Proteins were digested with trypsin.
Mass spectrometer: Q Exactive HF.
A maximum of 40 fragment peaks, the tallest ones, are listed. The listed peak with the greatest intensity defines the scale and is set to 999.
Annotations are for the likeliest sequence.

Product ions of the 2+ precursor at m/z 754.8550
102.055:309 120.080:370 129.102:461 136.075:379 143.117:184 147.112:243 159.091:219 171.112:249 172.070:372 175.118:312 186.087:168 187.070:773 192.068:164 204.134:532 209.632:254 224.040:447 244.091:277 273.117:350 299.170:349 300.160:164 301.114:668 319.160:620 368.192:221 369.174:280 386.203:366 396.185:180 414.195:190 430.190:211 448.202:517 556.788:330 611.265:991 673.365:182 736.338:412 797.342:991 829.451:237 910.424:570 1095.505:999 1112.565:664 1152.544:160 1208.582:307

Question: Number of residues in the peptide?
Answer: Peptide length = 14 residues.

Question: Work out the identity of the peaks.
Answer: 102.055 -> imm. E; 129.102 -> y1-H2O; 136.075 -> imm. Y; 143.117 -> int(LG-CO); 147.112 -> y1; 159.091 -> imm. W; 171.112 -> int(LG); 172.070 -> b3; 186.087 -> int(GQ); 187.070 -> int(GE); 204.134 -> y2; 244.091 -> int(GGE); 273.117 -> a4; 299.170 -> int(LGQ); 301.114 -> b4; 319.160 -> y3; 386.203 -> a5; 396.185 -> b5-H2O; 414.195 -> b5; 430.190 -> y4-H2O; 448.202 -> y4; 611.265 -> y5; 797.342 -> y6; 910.424 -> y7; 1095.505 -> y9; 1208.582 -> y10

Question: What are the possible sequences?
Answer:
* GGGELGQLWYEDGK, probability 0.99

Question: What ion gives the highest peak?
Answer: You are looking at y9 at m/z 1095.505, which corresponds to the last 9 residues (GQLWYEDGK), charge 1+.

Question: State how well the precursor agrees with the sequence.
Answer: theoretical_mz=754.8544; error=+0.7 ppm.

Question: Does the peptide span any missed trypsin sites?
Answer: It has none.